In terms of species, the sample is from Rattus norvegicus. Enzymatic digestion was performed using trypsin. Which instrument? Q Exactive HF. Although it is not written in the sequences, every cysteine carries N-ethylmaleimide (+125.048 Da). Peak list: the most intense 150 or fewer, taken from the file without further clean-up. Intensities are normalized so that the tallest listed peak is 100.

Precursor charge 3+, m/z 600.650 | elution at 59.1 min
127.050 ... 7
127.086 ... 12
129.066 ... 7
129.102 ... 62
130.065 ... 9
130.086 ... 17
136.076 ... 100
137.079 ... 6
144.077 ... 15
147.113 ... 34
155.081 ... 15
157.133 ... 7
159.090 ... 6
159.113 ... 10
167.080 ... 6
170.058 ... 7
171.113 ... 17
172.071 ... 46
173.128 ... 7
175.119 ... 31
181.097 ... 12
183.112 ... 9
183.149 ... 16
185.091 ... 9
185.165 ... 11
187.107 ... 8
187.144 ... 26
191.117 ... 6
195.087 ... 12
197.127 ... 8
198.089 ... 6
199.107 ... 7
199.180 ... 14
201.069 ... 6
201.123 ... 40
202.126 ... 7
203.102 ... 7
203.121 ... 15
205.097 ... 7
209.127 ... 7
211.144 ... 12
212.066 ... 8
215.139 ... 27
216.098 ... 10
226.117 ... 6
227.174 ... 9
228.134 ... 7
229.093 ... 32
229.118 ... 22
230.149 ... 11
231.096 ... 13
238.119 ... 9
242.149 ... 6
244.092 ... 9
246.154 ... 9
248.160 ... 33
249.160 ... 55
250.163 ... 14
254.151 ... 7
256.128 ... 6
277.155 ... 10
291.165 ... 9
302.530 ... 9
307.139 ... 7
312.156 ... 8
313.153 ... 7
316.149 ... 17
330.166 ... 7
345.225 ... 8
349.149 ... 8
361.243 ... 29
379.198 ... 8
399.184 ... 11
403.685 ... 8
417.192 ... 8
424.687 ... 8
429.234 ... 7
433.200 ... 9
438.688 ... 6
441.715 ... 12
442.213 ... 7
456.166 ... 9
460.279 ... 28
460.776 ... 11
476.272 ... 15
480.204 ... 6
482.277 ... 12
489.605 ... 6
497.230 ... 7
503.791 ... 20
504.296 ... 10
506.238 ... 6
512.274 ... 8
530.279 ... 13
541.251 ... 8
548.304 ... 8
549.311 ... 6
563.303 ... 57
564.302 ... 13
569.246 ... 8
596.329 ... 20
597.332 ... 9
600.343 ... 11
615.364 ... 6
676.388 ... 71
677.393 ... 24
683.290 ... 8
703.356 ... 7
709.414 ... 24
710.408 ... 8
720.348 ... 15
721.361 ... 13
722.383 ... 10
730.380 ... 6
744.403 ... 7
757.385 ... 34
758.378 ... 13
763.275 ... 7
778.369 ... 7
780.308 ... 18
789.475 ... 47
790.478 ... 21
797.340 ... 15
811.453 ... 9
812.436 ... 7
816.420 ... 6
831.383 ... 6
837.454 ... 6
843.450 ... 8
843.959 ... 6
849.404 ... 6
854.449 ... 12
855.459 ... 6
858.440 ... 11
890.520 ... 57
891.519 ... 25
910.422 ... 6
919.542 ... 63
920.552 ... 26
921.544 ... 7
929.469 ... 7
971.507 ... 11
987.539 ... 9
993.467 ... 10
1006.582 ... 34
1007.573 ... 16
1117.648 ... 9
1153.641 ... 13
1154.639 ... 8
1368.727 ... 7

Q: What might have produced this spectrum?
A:
1. NGGLGHM[Oxidation]NITLLSDLTK (very high, 99%)

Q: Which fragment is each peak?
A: {"129.102": "y1-H2O", "130.086": "y1-NH3", "144.077": "a2", "147.113": "y1", "172.071": "b2", "212.066": "b3-NH3", "228.134": "internal-GGL", "229.093": "b3", "230.149": "y2-H2O", "248.160": "y2", "312.156": "internal-DLT-H2O", "316.149": "internal-LSD", "330.166": "internal-DLT", "361.243": "y3", "429.234": "internal-LLSD", "456.166": "internal-GHM[Oxidation]N", "476.272": "y4", "497.230": "b10-H2O^2", "506.238": "b10^2", "563.303": "y5", "564.302": "y5 M+1", "676.388": "y6", "677.393": "y6 M+1", "683.290": "b7", "720.348": "b14^2", "721.361": "y13-NH3^2", "780.308": "b8-NH3", "789.475": "y7", "790.478": "y7 M+1", "797.340": "b8", "811.453": "y16-CH4SO^2", "843.450": "y16^2", "890.520": "y8", "891.519": "y8 M+1", "910.422": "b9", "993.467": "b10-H2O", "1117.648": "y10"}
Another precursor seems to contribute: LYGPTNFSPIINHVAR (3+), giving y1 175.119, y2 246.154, b2 277.155, y3 345.225, y5 596.329, y6 709.414, y8 919.542, y9 1006.582, y10 1153.641